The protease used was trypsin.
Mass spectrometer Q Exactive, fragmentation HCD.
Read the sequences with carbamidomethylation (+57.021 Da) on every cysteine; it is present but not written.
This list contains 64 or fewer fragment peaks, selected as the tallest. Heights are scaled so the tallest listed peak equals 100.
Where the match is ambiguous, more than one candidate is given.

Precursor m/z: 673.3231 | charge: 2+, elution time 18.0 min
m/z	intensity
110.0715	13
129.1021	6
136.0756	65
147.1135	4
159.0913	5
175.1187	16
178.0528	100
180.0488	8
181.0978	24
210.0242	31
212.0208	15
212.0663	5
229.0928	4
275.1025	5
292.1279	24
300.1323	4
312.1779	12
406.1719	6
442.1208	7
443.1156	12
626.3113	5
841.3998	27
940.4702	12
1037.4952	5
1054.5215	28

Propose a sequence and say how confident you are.
#1 YQNVNTWQHR | confident, 99%

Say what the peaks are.
ion	m/z
immonium H	110.0715
immonium Y	136.0756
immonium W	159.0913
y1	175.1187
b2-NH3	275.1025
b2	292.1279
y2	312.1779
b3	406.1719
y4	626.3113
y6	841.3998
y7	940.4702
y8-NH3	1037.4952
y8	1054.5215